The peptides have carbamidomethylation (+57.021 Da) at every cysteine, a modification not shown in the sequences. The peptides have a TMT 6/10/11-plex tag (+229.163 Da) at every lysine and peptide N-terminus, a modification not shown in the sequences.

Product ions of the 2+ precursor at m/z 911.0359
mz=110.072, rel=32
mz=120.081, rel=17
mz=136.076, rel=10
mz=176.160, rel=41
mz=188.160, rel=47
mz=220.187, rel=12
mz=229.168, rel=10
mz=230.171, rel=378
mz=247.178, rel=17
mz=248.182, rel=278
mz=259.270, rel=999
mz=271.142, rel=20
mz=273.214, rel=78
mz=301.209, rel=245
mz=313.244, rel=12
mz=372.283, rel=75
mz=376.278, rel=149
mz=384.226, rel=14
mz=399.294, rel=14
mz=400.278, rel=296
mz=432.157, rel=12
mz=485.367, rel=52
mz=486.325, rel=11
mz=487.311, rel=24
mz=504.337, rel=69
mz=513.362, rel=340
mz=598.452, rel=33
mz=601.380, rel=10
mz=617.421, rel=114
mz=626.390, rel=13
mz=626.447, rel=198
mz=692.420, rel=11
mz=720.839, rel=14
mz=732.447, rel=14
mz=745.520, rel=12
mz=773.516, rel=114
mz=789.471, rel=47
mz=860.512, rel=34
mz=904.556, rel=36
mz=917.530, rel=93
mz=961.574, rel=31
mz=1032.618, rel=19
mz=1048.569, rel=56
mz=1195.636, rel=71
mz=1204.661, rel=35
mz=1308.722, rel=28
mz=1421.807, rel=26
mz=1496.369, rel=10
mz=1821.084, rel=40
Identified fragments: 376.278 (y1 +K); 504.337 (y2 +Q); 617.421 (y3 +I); 732.447 (y4 +D); 789.471 (y5 +G); 860.512 (y6 +A); 917.530 (y7 +G); 1048.569 (y8 +M); 1195.636 (y9 +F); 1308.722 (y10 +I); 1421.807 (y11 +L); 301.209 (b1 +A); 400.278 (b2 +V); 513.362 (b3 +L); 626.447 (b4 +I); 773.516 (b5 +F); 904.556 (b6 +M); 961.574 (b7 +G); 1032.618 (b8 +A); 1204.661 (b10 +GD); 486.325 (y2-H2O); 487.311 (y2-NH3); 273.214 (a1); 372.283 (a2); 485.367 (a3); 598.452 (a4); 745.520 (a5); 1821.084 (precursor); 120.081 (imm. F); 230.171 (tag ion)
Best match: AVLIFMGAGDIQK
How sure: 0.99
Error: -3.5 ppm
Cleavages seen: 12 of 12
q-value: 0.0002
Protein: UDP-N-acetylmuramate--L-alanine ligase (murC, P40778)
Residues: 410-422
Neutral mass: 1820.057 Da
Residues the ladder does not order: none

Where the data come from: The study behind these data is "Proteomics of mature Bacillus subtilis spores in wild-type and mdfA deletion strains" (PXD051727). This sample is of Bacillus subtilis PY79 origin. Recorded for this sample: strain: PY79; material: mature spores; extract: high pH reversed-phase peptide fraction; fraction: 8. The digesting enzyme was trypsin. The mass spectrometer used for acquisition was Orbitrap Fusion.